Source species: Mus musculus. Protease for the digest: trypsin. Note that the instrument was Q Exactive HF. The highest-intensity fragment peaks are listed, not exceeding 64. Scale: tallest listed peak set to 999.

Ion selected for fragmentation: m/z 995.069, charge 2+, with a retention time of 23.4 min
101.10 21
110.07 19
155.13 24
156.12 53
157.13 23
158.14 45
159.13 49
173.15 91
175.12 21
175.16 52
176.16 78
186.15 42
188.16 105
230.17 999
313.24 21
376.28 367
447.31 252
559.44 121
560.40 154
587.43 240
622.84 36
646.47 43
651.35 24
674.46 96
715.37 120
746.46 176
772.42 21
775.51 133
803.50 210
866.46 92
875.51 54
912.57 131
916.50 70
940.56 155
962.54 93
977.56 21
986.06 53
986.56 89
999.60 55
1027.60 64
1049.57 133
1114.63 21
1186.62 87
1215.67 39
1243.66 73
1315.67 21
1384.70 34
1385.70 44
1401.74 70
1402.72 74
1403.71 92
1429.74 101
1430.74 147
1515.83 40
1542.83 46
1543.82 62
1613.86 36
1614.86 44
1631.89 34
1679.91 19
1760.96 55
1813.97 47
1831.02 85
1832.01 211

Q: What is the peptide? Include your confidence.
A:
- [TMT6plex]-K[TMT6plex]SEHSSEGELAK[TMT6plex] (very high)

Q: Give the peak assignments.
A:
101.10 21 unknown
110.07 19 immonium H
155.13 24 unknown
156.12 53 unknown
157.13 23 unknown
158.14 45 unknown
159.13 49 unknown
173.15 91 unknown
175.12 21 unknown
175.16 52 unknown
176.16 78 unknown
186.15 42 unknown
188.16 105 unknown
230.17 999 cleaved tag
313.24 21 unknown
376.28 367 y1
447.31 252 y2
559.44 121 a1
560.40 154 y3
587.43 240 b1
622.84 36 unknown
646.47 43 a2
651.35 24 unknown
674.46 96 b2
715.37 120 b9^2
746.46 176 y5
772.42 21 unknown
775.51 133 a3
803.50 210 b3
866.46 92 unknown
875.51 54 y6
912.57 131 a4
916.50 70 unknown
940.56 155 b4
962.54 93 y7
977.56 21 unknown
986.06 53 precursor-H2O^2
986.56 89 precursor-H2O^2 13C
999.60 55 a5
1027.60 64 b5
1049.57 133 y8
1114.63 21 b6
1186.62 87 y9
1215.67 39 a7
1243.66 73 b7
1315.67 21 y10
1384.70 34 y11-H2O
1385.70 44 y11-H2O 13C
1401.74 70 a9
1402.72 74 y11
1403.71 92 y11 13C
1429.74 101 b9
1430.74 147 b9 13C
1515.83 40 unknown
1542.83 46 b10
1543.82 62 b10 13C
1613.86 36 b11
1614.86 44 b11 13C
1631.89 34 unknown
1679.91 19 unknown
1760.96 55 unknown
1813.97 47 unknown
1831.02 85 unknown
1832.01 211 unknown

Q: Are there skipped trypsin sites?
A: 1: after K1.

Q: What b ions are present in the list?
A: b1, b2, b3, b4, b5, b6, b7, b9, b10 and b11.

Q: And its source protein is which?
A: Basigin (Bsg, P18572), residues 228 to 239.